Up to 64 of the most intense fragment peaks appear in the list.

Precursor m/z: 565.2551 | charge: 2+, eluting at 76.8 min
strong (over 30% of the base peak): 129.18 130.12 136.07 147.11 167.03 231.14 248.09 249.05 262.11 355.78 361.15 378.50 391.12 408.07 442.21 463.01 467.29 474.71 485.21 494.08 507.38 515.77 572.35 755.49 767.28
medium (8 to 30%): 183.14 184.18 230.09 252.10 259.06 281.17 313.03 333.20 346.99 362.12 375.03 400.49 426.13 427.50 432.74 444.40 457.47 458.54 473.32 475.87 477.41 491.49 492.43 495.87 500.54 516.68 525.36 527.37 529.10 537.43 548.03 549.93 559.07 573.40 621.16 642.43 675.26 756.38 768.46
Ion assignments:
  147.11 y1 +K
  248.09 y2 +T
  361.15 y3 +L
  572.35 y5 +PN
  391.12 b3 +EFN
  230.09 y2-18
  259.06 b2-18
  249.05 a2
  573.40 y5 isotope
Putative peptide: EFNS(ph)PNLTK (almost certain, 99%)
PTMs: phosphorylation on S4; Backbone bonds with an ion: 5 of 8; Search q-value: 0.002; Protein: Nuclear rim protein 1 (NUR1, Q12066); Observed mass: 1128.496 Da

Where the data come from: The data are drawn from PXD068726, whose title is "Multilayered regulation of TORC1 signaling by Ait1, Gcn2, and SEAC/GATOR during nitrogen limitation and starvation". The sample is from Saccharomyces cerevisiae. The protease used was trypsin. For these measurements the instrument was Orbitrap Fusion Lumos. MS2 resolution: low (0.5 m/z tolerance).